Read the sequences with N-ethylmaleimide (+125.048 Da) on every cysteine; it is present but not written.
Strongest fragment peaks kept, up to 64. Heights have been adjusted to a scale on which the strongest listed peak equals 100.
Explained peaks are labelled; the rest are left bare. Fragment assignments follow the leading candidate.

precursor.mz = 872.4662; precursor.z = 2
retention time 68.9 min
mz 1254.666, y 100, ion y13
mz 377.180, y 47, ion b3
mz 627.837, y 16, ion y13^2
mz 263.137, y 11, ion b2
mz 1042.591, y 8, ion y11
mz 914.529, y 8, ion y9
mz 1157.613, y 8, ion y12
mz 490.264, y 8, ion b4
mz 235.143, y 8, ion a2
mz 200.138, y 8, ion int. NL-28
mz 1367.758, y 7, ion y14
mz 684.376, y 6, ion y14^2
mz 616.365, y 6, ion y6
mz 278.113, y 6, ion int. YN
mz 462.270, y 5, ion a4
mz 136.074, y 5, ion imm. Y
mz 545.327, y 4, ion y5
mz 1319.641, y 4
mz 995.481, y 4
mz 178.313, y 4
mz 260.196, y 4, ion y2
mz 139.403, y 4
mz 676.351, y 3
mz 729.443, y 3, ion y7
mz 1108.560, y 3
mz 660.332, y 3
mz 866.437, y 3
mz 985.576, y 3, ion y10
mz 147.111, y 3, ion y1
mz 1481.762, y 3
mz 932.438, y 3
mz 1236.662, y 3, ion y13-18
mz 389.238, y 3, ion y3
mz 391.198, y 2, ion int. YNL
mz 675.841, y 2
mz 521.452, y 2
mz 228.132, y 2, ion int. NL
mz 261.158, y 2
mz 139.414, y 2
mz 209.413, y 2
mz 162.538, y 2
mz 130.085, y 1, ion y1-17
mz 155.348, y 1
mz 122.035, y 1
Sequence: VYNLPDGAGQLAGVEIK (confidence 99%)
PTMs: none
Molecular formula: C78H126N20O25
Calculated monoisotopic mass: 1742.9203 Da
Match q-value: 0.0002
Order taken from the database: V1-Y2, G9-Q10, G13-V14

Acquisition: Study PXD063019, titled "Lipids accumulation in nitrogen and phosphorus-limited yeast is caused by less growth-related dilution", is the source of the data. The study's record names Yarrowia lipolytica and Rhodotorula toruloides. Sample details: strain: IFO0880; material: cells; method: label-free data-dependent acquisition, Orbitrap Fusion Lumos. Protein digestion was performed with trypsin. MS/MS fragmentation: HCD.